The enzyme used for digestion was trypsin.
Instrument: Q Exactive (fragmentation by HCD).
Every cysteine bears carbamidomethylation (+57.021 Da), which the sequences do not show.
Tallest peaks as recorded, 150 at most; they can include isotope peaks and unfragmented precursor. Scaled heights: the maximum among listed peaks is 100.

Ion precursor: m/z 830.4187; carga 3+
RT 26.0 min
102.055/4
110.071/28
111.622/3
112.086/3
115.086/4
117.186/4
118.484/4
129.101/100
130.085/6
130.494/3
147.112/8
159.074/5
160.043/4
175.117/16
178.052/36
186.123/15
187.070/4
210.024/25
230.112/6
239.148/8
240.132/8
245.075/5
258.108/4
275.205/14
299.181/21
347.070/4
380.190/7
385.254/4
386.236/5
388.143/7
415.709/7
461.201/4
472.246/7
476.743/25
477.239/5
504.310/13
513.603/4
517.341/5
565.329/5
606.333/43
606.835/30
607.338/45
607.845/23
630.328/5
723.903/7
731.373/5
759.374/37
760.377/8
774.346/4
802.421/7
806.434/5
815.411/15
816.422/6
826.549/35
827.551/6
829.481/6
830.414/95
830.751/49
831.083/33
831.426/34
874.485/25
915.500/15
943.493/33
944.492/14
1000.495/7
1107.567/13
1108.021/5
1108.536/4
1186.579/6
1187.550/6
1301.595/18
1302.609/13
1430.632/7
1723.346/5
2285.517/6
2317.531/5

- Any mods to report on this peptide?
  No modification to report.

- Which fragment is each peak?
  {"147.112": "y_1 +K", "275.205": "y_2 +K", "504.310": "y_4 +TQ", "874.485": "y_8", "299.181": "b_3 +AAR", "630.328": "b_6 +PSF", "759.374": "b_7 +E", "380.190": "b_7^2+", "415.709": "b_8^2+ +A", "943.493": "b_9 +I", "472.246": "b_9^2+", "1186.579": "b_12 +GGE", "1301.595": "b_13 +D", "1430.632": "b_14 +E", "1108.021": "b_22^2+", "129.101": "y_1-H2O", "130.085": "y_1-NH3", "385.254": "y_3-H2O", "386.236": "y_3-NH3", "115.086": "a_2", "731.373": "a_7", "915.500": "a_9", "830.414": "parent^3+", "258.108": "int(GEA)", "461.201": "int(PSFE)", "102.055": "imm E", "112.086": "imm R-NH3", "760.377": "b_7 iso1", "830.751": "parent^3+ iso1", "831.083": "parent^3+ iso2", "944.492": "b_9 iso1", "1302.609": "b_13 iso1"}

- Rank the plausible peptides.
  AARPSFEAIGGEDEGKGEAITQKK
Estimated confidence: high
Close rivals: n/a

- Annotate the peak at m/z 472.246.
  The peak at m/z 472.246 comes from b_9^2+, that is, the first 9 residues (AARPSFEAI), charge 2+.

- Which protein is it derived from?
  Small ribosomal subunit protein bS16 (rpsP, O69879), residues 99 to 122.

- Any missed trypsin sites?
  2 found, after K16 and K23.